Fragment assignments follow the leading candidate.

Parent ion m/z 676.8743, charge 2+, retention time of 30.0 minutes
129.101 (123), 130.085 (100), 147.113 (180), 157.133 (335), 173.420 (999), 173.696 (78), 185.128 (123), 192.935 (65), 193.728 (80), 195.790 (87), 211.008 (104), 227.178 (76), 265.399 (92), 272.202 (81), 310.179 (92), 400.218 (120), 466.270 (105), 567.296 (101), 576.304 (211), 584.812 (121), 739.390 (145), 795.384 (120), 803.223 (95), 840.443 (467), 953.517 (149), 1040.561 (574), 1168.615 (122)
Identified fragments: 147.11 is y1; 466.27 is y4; 739.39 is y6; 840.44 is y7; 953.52 is y8; 1040.56 is y9; 1168.62 is y10; 584.81 is y10 2+; 185.13 is b2; 400.22 is b4; 129.10 is y1-H2O; 130.09 is y1-NH3; 576.30 is y10-NH3 2+; 157.13 is a2
Shortlist:
1. ALQSLTSK(+58.01)GYVK (prob. 70%)

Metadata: Biological source: Saccharomyces cerevisiae. The study asks how the ribosome quality control factor Asc1 controls the fate of HSP70 mRNA, and which proteins interact with Asc1. FLAG-tagged Asc1 was immunoprecipitated from yeast grown under heat shock or basal conditions and the co-purifying proteins were identified by LC-MS/MS. Only one heat-shock immunoprecipitation run is in this dataset. Conditions of this sample: strain: BY4741; material: cell lysate; genotype: Asc1-3xFLAG tagged; treatment: heat shock 42°C; time: 1 h; medium: YPD; extract: anti-FLAG immunoprecipitation. The proteins underwent trypsin digestion. Spectra from Orbitrap Fusion.